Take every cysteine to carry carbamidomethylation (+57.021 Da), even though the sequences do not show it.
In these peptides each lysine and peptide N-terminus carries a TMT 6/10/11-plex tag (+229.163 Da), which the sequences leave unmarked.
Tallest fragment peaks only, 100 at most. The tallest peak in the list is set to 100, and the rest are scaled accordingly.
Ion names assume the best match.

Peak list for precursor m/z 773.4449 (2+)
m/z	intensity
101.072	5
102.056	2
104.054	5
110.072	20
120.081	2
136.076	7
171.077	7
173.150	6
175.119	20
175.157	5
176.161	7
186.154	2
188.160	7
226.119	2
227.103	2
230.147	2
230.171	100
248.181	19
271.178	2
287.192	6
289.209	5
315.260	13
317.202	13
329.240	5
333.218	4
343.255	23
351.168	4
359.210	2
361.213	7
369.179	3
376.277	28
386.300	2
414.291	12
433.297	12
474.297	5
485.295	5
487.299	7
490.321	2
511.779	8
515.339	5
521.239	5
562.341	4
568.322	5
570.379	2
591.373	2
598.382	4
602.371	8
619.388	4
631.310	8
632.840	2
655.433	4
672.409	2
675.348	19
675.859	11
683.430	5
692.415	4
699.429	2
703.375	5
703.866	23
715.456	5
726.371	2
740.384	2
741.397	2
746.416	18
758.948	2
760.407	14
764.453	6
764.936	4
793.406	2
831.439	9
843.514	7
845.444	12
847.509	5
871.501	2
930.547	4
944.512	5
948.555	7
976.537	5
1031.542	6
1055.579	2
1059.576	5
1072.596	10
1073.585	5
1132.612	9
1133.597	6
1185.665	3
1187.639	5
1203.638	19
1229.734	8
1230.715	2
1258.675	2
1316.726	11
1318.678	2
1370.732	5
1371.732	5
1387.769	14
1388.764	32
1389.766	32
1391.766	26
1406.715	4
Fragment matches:
* 175.119 = y1 +R
* 487.299 = y4 +QAL
* 703.375 = y6 +SE
* 831.439 = y8 +GA
* 944.512 = y9 +L
* 1031.542 = y10 +S
* 1132.612 = y11 +T
* 1203.638 = y12 +A
* 343.255 = b1 +L
* 414.291 = b2 +A
* 515.339 = b3 +T
* 602.371 = b4 +S
* 715.456 = b5 +L
* 843.514 = b7 +GA
* 930.547 = b8 +S
* 1059.576 = b9 +E
* 1187.639 = b10 +Q
* 1258.675 = b11 +A
* 271.178 = y2-NH3
* 315.260 = a1
* 386.300 = a2
* 764.936 = prec-NH3 2+
* 101.072 = imm. Q
* 102.056 = imm. E
* 230.171 = tag ion
First choice: LATSLGASEQALR [99%]
Mods: only the fixed ones; Share of listed intensity explained: 34%; Bonds covered: 11 of 12; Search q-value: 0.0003; Species: Homo sapiens; Observed mass: 1544.875 Da

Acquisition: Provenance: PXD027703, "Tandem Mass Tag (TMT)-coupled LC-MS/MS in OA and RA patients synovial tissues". Sample source (organism): Homo sapiens. Sample conditions: run type: fraction series; material: synovial tissue; mixed groups: rheumatoid arthritis pools and osteoarthritis pools; extract: high pH reversed-phase peptide fraction. The digest was prepared with trypsin. Mass spectrometer: Q Exactive. Fragmentation method: HCD.